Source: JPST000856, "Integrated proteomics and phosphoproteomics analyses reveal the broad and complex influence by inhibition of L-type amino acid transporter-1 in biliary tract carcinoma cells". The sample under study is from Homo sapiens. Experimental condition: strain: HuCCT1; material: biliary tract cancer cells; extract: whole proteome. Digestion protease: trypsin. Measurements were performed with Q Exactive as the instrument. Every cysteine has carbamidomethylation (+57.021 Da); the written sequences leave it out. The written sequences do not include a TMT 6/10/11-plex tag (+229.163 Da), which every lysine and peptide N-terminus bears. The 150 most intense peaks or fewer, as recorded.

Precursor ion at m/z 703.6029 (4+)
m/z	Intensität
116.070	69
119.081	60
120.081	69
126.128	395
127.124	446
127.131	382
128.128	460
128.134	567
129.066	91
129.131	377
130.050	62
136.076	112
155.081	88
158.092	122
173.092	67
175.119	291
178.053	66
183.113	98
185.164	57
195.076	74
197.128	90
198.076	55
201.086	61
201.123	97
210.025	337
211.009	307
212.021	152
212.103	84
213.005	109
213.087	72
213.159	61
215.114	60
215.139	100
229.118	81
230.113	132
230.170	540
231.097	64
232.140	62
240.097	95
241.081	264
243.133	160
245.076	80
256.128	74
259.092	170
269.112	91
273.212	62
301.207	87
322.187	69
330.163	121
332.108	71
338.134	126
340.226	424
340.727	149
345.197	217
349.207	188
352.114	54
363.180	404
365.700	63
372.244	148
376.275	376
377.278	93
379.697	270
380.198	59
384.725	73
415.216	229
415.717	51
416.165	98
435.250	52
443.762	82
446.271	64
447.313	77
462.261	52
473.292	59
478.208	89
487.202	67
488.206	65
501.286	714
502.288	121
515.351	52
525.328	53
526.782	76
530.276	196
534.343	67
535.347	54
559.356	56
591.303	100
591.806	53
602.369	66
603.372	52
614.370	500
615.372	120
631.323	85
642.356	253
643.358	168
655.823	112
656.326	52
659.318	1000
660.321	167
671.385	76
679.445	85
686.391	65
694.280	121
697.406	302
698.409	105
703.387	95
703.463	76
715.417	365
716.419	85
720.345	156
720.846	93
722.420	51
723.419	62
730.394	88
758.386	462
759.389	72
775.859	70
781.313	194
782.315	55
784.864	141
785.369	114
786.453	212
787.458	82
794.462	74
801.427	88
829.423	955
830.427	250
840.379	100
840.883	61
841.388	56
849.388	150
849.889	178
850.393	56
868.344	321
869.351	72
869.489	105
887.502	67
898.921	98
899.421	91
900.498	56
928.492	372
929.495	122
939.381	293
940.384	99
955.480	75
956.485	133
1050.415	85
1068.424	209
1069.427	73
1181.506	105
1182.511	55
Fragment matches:
y1: 376.275
y3: 679.445
y3++: 340.226
y5++: 462.261
y6++: 526.782
y7++: 591.303
y8++: 655.823
y9++: 720.345
y10++: 784.864
y11++: 849.388
y12++: 898.921
b1: 301.207
b2: 372.244
b3: 501.286
b4: 614.370
b5: 715.417
b6: 786.453
b7: 887.502
y2-NH3: 515.351
y10-H2O++: 775.859
y11-H2O++: 840.379
b5-H2O: 697.406
b7-H2O: 869.489
a1: 273.212
a3: 473.292
internal AELT: 415.216
internal VEEE: 487.202
immonium F: 120.081
intact tag: 230.170
reporter: 126.128
reporter: 127.124
reporter: 127.131
reporter: 128.128
reporter: 128.134
reporter: 129.131
y3++ 13C: 340.727
y1 13C: 377.278
b3 13C: 502.288
y7++ 13C: 591.806
b4 13C: 615.372
y8++ 13C: 656.326
b5-H2O 13C: 698.409
b5 13C: 716.419
y9++ 13C: 720.846
y10++ 13C: 785.369
b6 13C: 787.458
y11-H2O++ 13C: 840.883
y11-H2O++ 13C2: 841.388
y11++ 13C: 849.889
y11++ 13C2: 850.393
y12++ 13C: 899.421
Top candidate: AAELTATQVEEEEEEEDFRK
ID confidence: near certain, 99%
Monoisotopic mass: 2810.3864 Da | Intensity explained: 42% | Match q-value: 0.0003 | Precursor neutral mass: 2810.382 Da | Residues whose order the peaks leave open: E16-D17, F18-R19